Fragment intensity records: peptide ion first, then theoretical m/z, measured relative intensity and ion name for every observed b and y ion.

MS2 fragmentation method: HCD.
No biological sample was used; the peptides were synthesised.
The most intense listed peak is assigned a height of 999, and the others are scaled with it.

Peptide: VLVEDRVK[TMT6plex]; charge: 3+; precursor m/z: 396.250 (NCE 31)
<peaks>
#1 213.16=80 b2
#2 316.23=120 y3^2+
#3 373.74=190 y4^2+
#4 376.28=90 y1
#5 438.26=170 y5^2+
#6 475.34=40 y2
#7 487.80=999 y6^2+
#8 544.34=509 y7^2+
</peaks>

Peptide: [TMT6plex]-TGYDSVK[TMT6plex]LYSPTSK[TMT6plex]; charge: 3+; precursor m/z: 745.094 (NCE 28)
<peaks>
#1 331.22=150 b1
#2 374.72=30 y5^2+
#3 376.28=130 y1
#4 388.24=50 b2
#5 463.31=80 y2
#6 551.30=40 b3
#7 564.36=50 y3
#8 605.35=470 b7^2+
#9 661.41=669 y4
#10 661.89=669 b8^2+
#11 666.33=649 b4
#12 691.43=190 y8^2+
#13 743.42=829 b9^2+
#14 748.44=460 y5
#15 753.36=40 b5
#16 784.48=999 y10^2+
#17 786.94=729 b10^2+
#18 841.99=50 y11^2+
#19 852.43=50 b6
#20 885.99=40 b12^2+
#21 911.50=200 y6
#22 923.52=30 y12^2+
#23 952.03=120 y13^2+
#24 1024.59=100 y7
</peaks>

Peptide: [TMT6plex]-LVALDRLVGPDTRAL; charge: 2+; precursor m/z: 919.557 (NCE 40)
<peaks>
#1 132.10=20 y1
#2 203.14=20 y2
#3 343.25=340 b1
#4 359.24=30 y3
#5 442.32=210 b2
#6 460.29=999 y4
#7 513.36=240 b3
#8 549.32=70 y10^2+
#9 606.84=10 y11^2+
#10 626.44=120 b4
#11 632.40=10 b10^2+
#12 672.37=20 y6
#13 689.92=110 b11^2+
#14 729.39=40 y7
#15 741.47=180 b5
#16 818.49=40 b13^2+
#17 828.46=50 y8
#18 854.01=20 b14^2+
#19 897.57=60 b6
#20 941.54=40 y9
#21 1097.64=30 y10
#22 1109.72=20 b8
#23 1166.75=10 b9
#24 1378.83=220 b11
#25 1479.87=10 b12
</peaks>